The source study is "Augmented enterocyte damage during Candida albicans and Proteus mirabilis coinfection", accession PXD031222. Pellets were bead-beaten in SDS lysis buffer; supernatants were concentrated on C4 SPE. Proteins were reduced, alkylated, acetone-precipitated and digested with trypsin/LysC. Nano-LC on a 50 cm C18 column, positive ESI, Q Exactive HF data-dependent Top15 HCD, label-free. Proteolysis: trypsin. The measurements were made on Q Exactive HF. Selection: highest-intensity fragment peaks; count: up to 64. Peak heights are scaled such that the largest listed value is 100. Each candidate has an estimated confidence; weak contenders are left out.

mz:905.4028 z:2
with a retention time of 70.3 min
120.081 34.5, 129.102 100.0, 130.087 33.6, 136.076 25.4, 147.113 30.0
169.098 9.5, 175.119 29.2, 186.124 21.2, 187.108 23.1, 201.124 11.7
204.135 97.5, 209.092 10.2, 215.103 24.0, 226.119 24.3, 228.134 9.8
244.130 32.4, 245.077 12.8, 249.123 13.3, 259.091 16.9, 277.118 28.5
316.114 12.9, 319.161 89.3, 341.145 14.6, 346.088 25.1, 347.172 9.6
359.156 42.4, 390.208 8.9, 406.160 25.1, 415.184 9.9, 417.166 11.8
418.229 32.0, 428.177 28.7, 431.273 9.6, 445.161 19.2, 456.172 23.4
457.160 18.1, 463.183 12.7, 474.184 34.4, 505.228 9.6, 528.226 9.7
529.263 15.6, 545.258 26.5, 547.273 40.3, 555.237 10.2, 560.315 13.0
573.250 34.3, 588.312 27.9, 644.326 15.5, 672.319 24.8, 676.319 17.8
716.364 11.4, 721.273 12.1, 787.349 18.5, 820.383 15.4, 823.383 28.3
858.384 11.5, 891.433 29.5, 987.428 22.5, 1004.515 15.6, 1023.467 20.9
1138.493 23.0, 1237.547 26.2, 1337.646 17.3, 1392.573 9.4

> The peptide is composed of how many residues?
16 amino acid residues.

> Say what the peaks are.
y(1)+ at 147.113, y(2)+ at 204.135, y(3)+ at 319.161, y(4)+ at 418.229, y(5)+ at 547.273, y(6)+ at 676.319, y(7)+ at 823.383, y(9)+ at 1023.467, y(10)+ at 1138.493, y(11)+ at 1237.547, b(2)+ at 244.130, b(3)+ at 359.156, b(4)+ at 474.184, b(5)+ at 573.250, b(6)+ at 672.319, b(7)+ at 787.349, b(8)+ at 858.384, b(9)+ at 987.428, b(12)+ at 1392.573, y(1)-H2O+ at 129.102, y(1)-NH3+ at 130.087, y(2)-H2O+ at 186.124, y(2)-NH3+ at 187.108, y(5)-H2O+ at 529.263, b(2)-H2O+ at 226.119, b(3)-H2O+ at 341.145, b(4)-H2O+ at 456.172, b(4)-NH3+ at 457.160, b(5)-H2O+ at 555.237, a(5)+ at 545.258, a(6)+ at 644.326, int DV at 215.103, int EF-CO at 249.123, int EE at 259.091, int EF at 277.118, int DAE at 316.114, int DDD at 346.088, int EFE at 406.160, int VDAE at 415.184, int DAEF at 463.183, int FEEV at 505.228, Imm-F at 120.081

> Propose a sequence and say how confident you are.
KDDDVVDAEFEEVDGK
Confidence: 99%